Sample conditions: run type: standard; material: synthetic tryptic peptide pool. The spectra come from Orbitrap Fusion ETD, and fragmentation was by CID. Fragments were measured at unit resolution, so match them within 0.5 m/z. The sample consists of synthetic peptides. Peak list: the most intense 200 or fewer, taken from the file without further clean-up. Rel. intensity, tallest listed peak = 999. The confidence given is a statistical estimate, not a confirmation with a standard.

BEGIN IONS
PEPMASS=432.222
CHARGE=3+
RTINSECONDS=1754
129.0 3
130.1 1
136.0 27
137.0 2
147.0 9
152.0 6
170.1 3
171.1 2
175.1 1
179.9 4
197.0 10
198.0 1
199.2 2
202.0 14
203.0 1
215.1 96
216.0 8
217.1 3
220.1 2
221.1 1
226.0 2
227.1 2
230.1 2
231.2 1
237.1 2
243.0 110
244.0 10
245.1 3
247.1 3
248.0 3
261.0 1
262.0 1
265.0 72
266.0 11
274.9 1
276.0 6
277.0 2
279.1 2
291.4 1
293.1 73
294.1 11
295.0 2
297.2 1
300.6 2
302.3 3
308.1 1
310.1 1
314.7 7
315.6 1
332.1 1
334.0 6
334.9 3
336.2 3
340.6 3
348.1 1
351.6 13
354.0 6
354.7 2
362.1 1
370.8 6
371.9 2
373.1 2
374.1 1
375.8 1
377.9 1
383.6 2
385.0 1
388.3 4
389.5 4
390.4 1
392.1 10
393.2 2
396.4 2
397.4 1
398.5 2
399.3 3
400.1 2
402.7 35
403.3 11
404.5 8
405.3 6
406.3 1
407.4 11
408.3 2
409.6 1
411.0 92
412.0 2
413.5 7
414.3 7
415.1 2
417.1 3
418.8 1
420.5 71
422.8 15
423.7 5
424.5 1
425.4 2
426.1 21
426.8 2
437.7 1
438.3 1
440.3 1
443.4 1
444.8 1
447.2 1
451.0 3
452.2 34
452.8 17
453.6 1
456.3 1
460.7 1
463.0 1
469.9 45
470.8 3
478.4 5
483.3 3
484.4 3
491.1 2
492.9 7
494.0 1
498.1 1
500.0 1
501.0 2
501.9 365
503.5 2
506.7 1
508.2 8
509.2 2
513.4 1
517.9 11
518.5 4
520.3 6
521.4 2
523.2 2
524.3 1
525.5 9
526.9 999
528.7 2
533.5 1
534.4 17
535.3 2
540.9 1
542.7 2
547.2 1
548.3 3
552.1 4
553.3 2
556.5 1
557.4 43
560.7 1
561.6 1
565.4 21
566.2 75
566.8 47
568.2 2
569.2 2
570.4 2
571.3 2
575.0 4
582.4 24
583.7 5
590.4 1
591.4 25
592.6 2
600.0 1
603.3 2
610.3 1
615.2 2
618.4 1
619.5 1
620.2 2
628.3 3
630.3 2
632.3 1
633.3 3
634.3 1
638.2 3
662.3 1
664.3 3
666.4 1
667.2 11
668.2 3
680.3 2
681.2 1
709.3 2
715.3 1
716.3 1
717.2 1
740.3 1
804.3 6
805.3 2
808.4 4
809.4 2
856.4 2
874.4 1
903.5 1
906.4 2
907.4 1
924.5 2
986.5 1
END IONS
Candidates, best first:
  YEVVHM(+15.99)LLM(+15.99)K (99%)
Modifications: oxidation on M6 and oxidation on M9 | Formula: C58H95N13O16S2 | Monoisotopic mass: 1293.6461 Da | Share of listed intensity explained: 22% | Backbone bonds with an ion: 3 of 9 | Stretches of unproven order: Y1-E2, H5-K10
Fragment assignments: 265.0 -> a(2); 293.1 -> b(2); 402.7 -> y(6)++; 452.2 -> y(7)++; 501.9 -> y(8)++; 557.4 -> y(9)-H2O++